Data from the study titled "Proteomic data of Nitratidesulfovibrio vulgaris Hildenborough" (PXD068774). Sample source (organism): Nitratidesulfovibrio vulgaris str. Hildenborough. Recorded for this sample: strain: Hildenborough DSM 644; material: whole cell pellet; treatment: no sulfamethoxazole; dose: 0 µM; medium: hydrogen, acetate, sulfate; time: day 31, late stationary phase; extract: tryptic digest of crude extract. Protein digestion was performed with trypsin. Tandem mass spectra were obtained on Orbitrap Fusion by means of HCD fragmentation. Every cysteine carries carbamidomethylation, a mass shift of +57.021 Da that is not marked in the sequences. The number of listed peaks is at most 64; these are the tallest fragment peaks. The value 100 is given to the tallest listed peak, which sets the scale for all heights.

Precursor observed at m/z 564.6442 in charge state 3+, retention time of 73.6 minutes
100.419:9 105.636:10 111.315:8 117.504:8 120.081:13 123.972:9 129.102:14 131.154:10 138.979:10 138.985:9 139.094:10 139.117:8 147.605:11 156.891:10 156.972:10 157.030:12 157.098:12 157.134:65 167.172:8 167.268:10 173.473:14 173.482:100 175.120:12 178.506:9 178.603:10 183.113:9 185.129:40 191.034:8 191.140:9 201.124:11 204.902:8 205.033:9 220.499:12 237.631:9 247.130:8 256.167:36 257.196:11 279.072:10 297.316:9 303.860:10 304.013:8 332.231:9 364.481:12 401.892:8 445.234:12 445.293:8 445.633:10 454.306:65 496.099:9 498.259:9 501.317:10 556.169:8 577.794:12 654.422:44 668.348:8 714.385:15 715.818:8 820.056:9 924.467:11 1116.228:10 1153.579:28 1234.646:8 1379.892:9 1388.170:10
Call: ALAALVSAAQQEQHVR
Estimated confidence: strong
Modifications: none; Elemental formula: C72H122N24O23; Explained intensity: 23%; Backbone bonds with an ion: 7 of 15; Organism: Nitratidesulfovibrio vulgaris; Measured neutral mass: 1690.911 Da
Fragment assignments:
m/z 157.134: a2
m/z 185.129: b2
m/z 256.167: b3
m/z 1153.579: y10
m/z 175.120: y1
m/z 924.467: y7
m/z 498.259: y8^2
m/z 668.348: y5
m/z 1234.646: y11-18